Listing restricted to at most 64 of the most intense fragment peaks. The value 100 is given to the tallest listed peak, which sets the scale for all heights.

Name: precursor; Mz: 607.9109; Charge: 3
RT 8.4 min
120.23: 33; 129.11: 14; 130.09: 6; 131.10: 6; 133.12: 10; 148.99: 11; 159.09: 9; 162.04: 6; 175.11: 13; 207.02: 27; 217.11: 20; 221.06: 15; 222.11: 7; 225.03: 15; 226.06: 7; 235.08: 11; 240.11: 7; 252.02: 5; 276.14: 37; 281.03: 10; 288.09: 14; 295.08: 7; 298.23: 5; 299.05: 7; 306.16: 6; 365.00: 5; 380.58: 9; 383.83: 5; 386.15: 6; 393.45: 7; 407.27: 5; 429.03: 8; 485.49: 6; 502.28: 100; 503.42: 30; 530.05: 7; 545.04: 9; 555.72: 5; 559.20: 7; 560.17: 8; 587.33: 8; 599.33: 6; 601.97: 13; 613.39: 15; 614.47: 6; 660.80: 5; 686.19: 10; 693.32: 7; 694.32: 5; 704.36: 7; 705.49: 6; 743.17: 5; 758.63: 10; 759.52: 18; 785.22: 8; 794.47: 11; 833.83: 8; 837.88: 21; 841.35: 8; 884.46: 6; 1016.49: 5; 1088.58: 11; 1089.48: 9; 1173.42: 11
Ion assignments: 120.23 is imm. F, 175.11 is y1, 207.02 is a2, 217.11 is b2-H2O, 235.08 is b2, 276.14 is y2, 288.09 is b3-H2O, 306.16 is b3, 502.28 is y4, 503.42 is y4 M+1, 545.04 is y9^2, 560.17 is b9^2, 599.33 is y5-H2O, 601.97 is precursor-H2O^3, 613.39 is y10^2, 660.80 is b11^2, 693.32 is y11^2, 704.36 is y6, 758.63 is y12^2, 794.47 is y13^2, 837.88 is y14^2, 841.35 is y7, 1088.58 is y9, 1089.48 is y9 M+1
Candidate: FSAMC[+57.0215]HSC[+57.0215]HSDPETR (prob. 0.99)
Modifications: carbamidomethylation on C5 and carbamidomethylation on C8
Matched intensity: 58%
Bonds covered: 11 of 14
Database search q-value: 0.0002
Protein: Protein EFR3 homolog A (EFR3A, A0A8W4F9U9)
Protein positions: 147-161
Species: Sus scrofa

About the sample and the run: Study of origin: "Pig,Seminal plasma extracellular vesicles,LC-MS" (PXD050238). Organism of origin: Sus scrofa domesticus. Sample details: strain: Yorkshire; material: seminal plasma extracellular vesicles; extract: ultracentrifugation-isolated vesicles, urea lysis, FASP trypsin digest. Protease for the digest: trypsin. Spectra were recorded on Orbitrap Fusion using HCD fragmentation. Expect fragment mass errors of up to 0.5 m/z.